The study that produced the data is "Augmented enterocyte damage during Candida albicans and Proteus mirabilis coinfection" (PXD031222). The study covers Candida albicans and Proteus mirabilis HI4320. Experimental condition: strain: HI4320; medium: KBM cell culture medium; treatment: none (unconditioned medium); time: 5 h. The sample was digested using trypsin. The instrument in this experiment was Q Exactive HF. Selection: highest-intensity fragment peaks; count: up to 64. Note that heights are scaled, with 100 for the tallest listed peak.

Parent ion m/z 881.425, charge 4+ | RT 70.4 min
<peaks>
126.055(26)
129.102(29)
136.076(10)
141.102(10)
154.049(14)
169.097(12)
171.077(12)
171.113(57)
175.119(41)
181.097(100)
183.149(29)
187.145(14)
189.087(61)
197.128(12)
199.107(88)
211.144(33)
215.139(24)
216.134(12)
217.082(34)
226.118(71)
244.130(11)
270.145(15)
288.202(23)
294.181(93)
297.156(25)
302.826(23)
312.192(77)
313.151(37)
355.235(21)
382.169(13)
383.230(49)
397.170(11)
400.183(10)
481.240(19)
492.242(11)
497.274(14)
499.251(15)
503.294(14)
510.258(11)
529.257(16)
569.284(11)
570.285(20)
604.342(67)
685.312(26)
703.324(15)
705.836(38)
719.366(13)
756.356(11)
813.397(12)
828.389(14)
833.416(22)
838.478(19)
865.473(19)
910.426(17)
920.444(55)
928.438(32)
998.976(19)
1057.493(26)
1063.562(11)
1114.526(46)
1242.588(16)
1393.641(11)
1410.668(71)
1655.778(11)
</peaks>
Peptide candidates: {"SEPTLAPQSSVADKDPLMSGTPAQGHSNDTSLQR": "90%"}
Explained intensity: 53%; Backbone bonds with an ion: 14 of 33; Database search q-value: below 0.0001; From protein: Cell division protein ZipA (zipA, B4EZR3); Position in protein: 84-117; Taxon: Proteus mirabilis; Measured neutral mass: 3521.671 Da; Order not fixed by the main ion series: S1-E2, P3-D15, P16-M18, S19-G20, P22-A23, S31-Q33
Ion assignments: 175.119 -> y1 | 503.294 -> y4 | 604.342 -> y5 | 719.366 -> y6 | 833.416 -> y7 | 920.444 -> y8 | 1057.493 -> y9 | 529.257 -> y9^2 | 1114.526 -> y10 | 1242.588 -> y11 | 1410.668 -> y13 | 705.836 -> y13^2 | 756.356 -> y14^2 | 1655.778 -> y16 | 828.389 -> y16^2 | 998.976 -> y19^2 | 217.082 -> b2 | 1393.641 -> y13-NH3 | 397.170 -> b4-H2O | 510.258 -> b5-H2O | 189.087 -> a2 | 270.145 -> int. TPA | 294.181 -> int. PTL-H2O | 297.156 -> int. APQ | 312.192 -> int. PTL | 313.151 -> int. PQS | 383.230 -> int. PTLA | 400.183 -> int. PQSS | 499.251 -> int. PQSSV | 570.285 -> int. PQSSVA